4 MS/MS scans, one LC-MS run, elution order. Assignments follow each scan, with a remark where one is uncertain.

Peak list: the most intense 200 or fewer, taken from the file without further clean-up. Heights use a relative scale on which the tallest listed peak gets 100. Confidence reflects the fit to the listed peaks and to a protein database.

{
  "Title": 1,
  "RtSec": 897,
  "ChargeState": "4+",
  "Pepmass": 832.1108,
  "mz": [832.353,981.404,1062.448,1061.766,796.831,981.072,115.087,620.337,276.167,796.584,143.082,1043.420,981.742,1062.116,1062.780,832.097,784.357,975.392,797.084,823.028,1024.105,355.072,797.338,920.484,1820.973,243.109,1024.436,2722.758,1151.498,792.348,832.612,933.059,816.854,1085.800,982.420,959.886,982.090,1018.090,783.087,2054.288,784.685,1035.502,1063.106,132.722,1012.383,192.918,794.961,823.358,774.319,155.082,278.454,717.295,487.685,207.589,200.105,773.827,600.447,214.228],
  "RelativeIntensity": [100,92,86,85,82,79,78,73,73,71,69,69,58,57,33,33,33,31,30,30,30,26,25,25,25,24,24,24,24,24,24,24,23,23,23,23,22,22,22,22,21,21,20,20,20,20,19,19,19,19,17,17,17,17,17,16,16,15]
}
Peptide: AAGGGAGSSEDDAQSRRDEQDDDDKGDSKETR, 90%
Peak annotations:
  981.40 y26^3+ M+1
  1061.77 y30^3+
  796.83 y30^4+ M+1
  981.07 y26^3+
  115.09 a2
  620.34 y5
  276.17 y2
  796.58 y30^4+
  143.08 b2
  981.74 y26^3+ M+2
  784.36 y20^3+
  797.08 y30^4+ M+2
  797.34 y30^4+ M+3
  920.48 y8
  243.11 internal AGGG
  933.06 y24^3+
  784.69 y20^3+ M+1
  1035.50 y9
  200.11 b3

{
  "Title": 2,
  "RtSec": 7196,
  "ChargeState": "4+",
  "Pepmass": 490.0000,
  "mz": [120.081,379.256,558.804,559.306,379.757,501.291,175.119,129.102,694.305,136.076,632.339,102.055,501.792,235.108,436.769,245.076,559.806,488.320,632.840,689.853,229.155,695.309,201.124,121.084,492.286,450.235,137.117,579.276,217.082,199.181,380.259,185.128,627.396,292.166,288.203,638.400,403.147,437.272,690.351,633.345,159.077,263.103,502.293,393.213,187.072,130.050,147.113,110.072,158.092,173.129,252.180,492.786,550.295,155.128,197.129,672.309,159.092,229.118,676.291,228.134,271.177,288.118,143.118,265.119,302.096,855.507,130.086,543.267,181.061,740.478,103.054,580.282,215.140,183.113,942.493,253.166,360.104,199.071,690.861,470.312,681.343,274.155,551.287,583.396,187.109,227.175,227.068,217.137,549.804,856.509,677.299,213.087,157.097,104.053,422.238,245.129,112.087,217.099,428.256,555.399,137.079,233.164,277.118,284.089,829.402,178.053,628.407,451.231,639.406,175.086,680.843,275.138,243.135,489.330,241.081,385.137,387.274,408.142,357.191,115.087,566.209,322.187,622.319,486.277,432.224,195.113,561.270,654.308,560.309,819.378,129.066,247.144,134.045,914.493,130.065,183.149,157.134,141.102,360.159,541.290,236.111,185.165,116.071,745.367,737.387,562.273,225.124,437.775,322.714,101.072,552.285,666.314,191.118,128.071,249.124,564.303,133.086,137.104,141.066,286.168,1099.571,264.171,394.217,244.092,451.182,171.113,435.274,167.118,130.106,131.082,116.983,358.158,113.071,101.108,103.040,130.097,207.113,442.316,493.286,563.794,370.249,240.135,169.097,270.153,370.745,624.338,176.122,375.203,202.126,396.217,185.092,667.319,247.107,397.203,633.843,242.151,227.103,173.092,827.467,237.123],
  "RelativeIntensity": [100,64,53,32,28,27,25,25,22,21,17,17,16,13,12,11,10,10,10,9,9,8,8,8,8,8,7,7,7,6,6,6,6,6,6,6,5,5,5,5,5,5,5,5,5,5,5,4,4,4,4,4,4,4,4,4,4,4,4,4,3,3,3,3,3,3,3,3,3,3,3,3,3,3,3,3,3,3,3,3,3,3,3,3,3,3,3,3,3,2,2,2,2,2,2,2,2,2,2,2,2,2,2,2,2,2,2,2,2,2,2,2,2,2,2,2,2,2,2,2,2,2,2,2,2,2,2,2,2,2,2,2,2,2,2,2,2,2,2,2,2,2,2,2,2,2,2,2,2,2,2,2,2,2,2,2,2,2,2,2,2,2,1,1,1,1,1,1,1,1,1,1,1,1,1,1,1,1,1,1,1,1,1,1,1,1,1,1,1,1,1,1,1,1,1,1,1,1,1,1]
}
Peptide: KYTGEDFDEDLRTVLR, 99%
Peak annotations:
  120.08 imm. F
  379.26 y6^2+
  558.80 y9^2+
  559.31 y9^2+ M+1
  379.76 y6^2+ M+1
  501.29 y8^2+
  175.12 y1
  694.31 b6
  136.08 imm. Y
  632.34 y10^2+
  102.06 imm. E
  501.79 y8^2+ M+1
  235.11 internal DF-CO
  436.77 y7^2+
  245.08 internal ED
  559.81 y9^2+ M+2
  488.32 y4
  632.84 y10^2+ M+1
  689.85 y11^2+
  695.31 b6 M+1
  201.12 internal TV
  121.08 imm. F M+1
  492.29 y8-H2O^2+
  450.24 b4
  579.28 b5
  217.08 internal ED-CO
  380.26 y6^2+ M+2
  627.40 y5-NH3
  292.17 b2
  288.20 y2
  403.15 internal TGED
  437.27 y7^2+ M+1
  690.35 y11^2+ M+1
  633.35 y10^2+ M+2
  159.08 internal TG
  263.10 internal DF
  502.29 y8^2+ M+2
  393.21 b3
  187.07 internal GE
  158.09 y1-NH3
  173.13 internal TV-CO
  492.79 y8-H2O^2+ M+1
  550.30 y9-NH3^2+
  229.12 internal DL
  676.29 b6-H2O
  271.18 y2-NH3
  288.12 internal TGE
  265.12 internal YT
  302.10 internal GED
  855.51 y7-NH3
  740.48 y6-NH3
  580.28 b5 M+1
  183.11 internal TV-H2O
  360.10 internal DED
  470.31 y4-H2O
  681.34 y11-NH3^2+
  274.16 b2-H2O
  227.07 internal ED-H2O
  549.80 y9-H2O^2+
  856.51 y7-NH3 M+1
  677.30 b6-H2O M+1
  422.24 a4
  112.09 imm. R-NH3
  428.26 y7-NH3^2+
  137.08 imm. Y M+1
  284.09 internal GED-H2O
  680.84 y11-H2O^2+
  275.14 b2-NH3
  387.27 y3
  432.22 b4-H2O
  561.27 b5-H2O
  560.31 y9^2+ M+3
  236.11 internal DF-CO M+1
  745.37 y12-H2O^2+
  437.78 y7^2+ M+2
  322.71 y5^2+
  666.31 a6
  141.07 internal TG-H2O
  1099.57 y9-NH3
  264.17 a2
  394.22 b3 M+1
  451.18 internal YTGE
  131.08 internal TG-CO
  358.16 internal EDL
  101.11 a1
  493.29 y8-H2O^2+ M+2
  370.25 y3-NH3
  370.75 y6-NH3^2+
  176.12 y1 M+1
  375.20 b3-H2O
  202.13 internal TV M+1
  667.32 a6 M+1
  247.11 internal YT-H2O
  633.84 y10^2+ M+3
  237.12 internal YT-CO

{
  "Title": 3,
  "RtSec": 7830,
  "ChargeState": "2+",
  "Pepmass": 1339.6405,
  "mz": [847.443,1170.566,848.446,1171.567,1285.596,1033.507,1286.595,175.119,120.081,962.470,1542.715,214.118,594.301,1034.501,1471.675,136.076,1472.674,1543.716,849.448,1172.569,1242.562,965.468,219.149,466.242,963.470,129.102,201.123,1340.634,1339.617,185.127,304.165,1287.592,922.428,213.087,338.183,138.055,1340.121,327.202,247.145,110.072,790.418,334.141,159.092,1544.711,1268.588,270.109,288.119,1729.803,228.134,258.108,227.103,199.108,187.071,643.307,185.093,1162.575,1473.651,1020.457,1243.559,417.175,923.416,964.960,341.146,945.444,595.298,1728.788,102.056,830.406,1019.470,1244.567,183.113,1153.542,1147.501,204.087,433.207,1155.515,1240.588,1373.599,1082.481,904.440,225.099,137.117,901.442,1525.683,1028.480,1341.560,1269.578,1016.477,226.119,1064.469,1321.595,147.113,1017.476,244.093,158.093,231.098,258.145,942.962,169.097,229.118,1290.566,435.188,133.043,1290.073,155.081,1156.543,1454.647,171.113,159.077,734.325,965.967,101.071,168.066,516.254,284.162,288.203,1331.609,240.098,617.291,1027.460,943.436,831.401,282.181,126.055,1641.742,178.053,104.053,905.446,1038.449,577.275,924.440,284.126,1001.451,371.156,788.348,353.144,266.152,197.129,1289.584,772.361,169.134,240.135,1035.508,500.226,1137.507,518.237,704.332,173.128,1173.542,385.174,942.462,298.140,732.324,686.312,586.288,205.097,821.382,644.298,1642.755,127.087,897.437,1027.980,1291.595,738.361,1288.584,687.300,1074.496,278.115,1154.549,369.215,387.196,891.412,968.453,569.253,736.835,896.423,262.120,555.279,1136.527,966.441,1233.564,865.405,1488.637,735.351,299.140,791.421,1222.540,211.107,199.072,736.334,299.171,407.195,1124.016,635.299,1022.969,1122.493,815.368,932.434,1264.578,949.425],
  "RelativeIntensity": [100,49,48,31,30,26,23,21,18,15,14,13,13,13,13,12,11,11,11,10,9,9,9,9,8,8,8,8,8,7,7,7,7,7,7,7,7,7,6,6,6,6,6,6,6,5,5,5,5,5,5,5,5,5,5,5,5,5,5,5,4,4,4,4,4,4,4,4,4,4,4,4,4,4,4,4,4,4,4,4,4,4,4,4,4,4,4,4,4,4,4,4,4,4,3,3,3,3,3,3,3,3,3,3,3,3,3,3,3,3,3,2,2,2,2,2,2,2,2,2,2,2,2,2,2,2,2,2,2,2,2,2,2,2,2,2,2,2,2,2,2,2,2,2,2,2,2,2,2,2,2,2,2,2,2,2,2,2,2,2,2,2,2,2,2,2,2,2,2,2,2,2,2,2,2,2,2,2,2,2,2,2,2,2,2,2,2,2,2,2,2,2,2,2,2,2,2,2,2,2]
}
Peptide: VFGETTN(deam)SLSVAWDHADGPVQQYR, 80%; VFGETTNSLSVAWDHADGPVQQYR as its M+1 isotope, 15%
Deamidation and a 13C precursor both add about 1 Da.
Peak annotations for the leading candidate:
  847.44 y7
  1170.57 y10
  848.45 y7 M+1
  1171.57 y10 M+1
  1285.60 y11
  1033.51 y9
  1286.60 y11 M+1
  175.12 y1
  120.08 imm. F
  962.47 y8
  1542.72 y13
  594.30 y4
  1471.68 y12
  136.08 imm. Y
  1472.67 y12 M+1
  1543.72 y13 M+1
  849.45 y7 M+2
  1172.57 y10 M+2
  965.47 y17^2+ M+1
  219.15 a2
  466.24 y3
  963.47 y8 M+1
  201.12 internal SL
  304.17 b3
  1287.59 y11 M+2
  213.09 internal ET-H2O
  338.18 y2
  247.15 b2
  110.07 imm. H
  790.42 y6
  334.14 internal FGE
  159.09 imm. W
  1544.71 y13 M+2
  270.11 internal DGP
  288.12 internal GET
  228.13 internal VQ
  187.07 internal GE
  1020.46 b10-NH3
  964.96 y17^2+
  341.15 internal ADGP
  945.44 y8-NH3
  102.06 imm. E
  1019.47 b10-H2O
  183.11 internal SL-H2O
  1153.54 y10-NH3
  433.21 b4
  1525.68 y13-NH3
  1016.48 y9-NH3
  1017.48 y9-NH3 M+1
  244.09 internal ADG
  158.09 y1-NH3
  231.10 internal ET
  258.15 internal SVA
  435.19 internal FGET
  155.08 internal GP
  1454.65 y12-NH3
  171.11 internal VA
  159.08 internal GE-CO
  965.97 y17^2+ M+2
  101.07 imm. Q
  617.29 b6-H2O
  577.28 y4-NH3
  197.13 internal PV
  169.13 internal PV-CO
  240.14 internal SVA-H2O
  173.13 internal SL-CO
  732.32 b7-H2O
  205.10 internal FG
  127.09 internal GP-CO
  1288.58 y11 M+3
  1154.55 y10-NH3 M+1
  736.84 y12^2+ M+1
  791.42 y6 M+1
  736.33 y12^2+
  635.30 b6
  932.43 b9-H2O

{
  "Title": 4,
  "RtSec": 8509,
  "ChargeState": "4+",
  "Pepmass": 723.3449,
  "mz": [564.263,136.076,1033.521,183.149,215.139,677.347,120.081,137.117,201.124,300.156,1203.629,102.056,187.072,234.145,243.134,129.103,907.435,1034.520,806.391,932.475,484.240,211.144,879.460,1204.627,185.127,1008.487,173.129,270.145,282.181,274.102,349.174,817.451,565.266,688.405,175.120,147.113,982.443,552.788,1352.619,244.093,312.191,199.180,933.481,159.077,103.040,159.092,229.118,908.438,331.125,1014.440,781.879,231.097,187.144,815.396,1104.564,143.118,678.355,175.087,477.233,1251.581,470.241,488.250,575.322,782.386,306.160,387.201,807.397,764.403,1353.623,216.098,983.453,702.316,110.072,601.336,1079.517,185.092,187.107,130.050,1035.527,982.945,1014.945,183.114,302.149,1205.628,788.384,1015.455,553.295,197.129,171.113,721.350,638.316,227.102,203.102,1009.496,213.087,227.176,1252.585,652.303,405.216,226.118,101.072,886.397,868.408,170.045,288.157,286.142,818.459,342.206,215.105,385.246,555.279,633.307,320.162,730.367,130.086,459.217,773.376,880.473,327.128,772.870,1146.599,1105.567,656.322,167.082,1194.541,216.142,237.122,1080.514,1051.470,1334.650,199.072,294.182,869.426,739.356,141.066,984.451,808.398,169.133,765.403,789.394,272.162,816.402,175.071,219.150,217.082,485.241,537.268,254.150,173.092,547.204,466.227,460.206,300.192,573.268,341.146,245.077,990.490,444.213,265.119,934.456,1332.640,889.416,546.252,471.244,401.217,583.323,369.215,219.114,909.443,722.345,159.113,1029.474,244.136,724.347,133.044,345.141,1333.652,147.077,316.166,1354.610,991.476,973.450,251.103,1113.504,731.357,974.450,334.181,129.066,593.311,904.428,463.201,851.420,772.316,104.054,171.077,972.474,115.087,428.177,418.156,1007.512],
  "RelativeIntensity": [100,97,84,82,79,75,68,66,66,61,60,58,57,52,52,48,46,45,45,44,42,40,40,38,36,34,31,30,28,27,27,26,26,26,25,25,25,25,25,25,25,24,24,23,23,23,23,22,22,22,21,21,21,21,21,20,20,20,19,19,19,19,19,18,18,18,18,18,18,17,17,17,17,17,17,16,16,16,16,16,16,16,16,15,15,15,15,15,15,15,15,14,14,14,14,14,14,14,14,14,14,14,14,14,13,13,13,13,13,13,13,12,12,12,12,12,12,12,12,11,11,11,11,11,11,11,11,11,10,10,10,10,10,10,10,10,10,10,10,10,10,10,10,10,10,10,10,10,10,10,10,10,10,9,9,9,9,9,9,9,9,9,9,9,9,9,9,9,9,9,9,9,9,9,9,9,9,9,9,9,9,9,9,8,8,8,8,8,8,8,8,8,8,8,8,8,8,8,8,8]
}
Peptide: ISVFATYSSGEGEPLTGDATTELSQDSK, 99%
Peak annotations:
  564.26 y5
  136.08 imm. Y
  677.35 y6
  120.08 imm. F
  201.12 b2
  102.06 imm. E
  234.15 y2
  129.10 y1-H2O
  907.44 y8
  806.39 y7
  484.24 internal PLTGD
  1008.49 y9
  173.13 a2
  282.18 b3-H2O
  274.10 internal SGE
  349.17 y3
  565.27 y5 M+1
  147.11 y1
  1352.62 y13
  244.09 internal GEG
  312.19 internal PLT
  908.44 y8 M+1
  331.13 internal SQD
  781.88 y15^2+
  678.36 y6 M+1
  175.09 y3^2+
  477.23 y4
  1251.58 y12
  782.39 y15^2+ M+1
  807.40 y7 M+1
  764.40 b7-H2O
  1353.62 y13 M+1
  601.34 b6-H2O
  1079.52 y10
  183.11 b2-H2O
  302.15 internal FAT-H2O
  788.38 y7-H2O
  1009.50 y9 M+1
  1252.59 y12 M+1
  405.22 internal SVFA
  101.07 imm. Q
  555.28 internal PLTGDA
  320.16 internal FAT
  130.09 y1-NH3
  459.22 y4-H2O
  773.38 y15-NH3^2+
  772.87 y15-H2O^2+
  1194.54 y11
  1080.51 y10 M+1
  294.18 internal PLT-H2O
  808.40 y7 M+2
  765.40 b7-H2O M+1
  789.39 y7-H2O M+1
  272.16 internal LTG
  485.24 internal PLTGD M+1
  254.15 internal LTG-H2O
  460.21 y4-NH3
  300.19 b3
  546.25 y5-H2O
  369.22 internal PLTG
  909.44 y8 M+2
  345.14 internal TGDA
  418.16 internal SQDS

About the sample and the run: Sample source (organism): Homo sapiens. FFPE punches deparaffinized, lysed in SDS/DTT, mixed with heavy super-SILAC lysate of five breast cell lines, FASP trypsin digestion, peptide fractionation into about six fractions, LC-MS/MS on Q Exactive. Sample conditions: material: breast tumour tissue (FFPE) spiked with super-SILAC mix. Digestion: trypsin. Acquired with HCD fragmentation.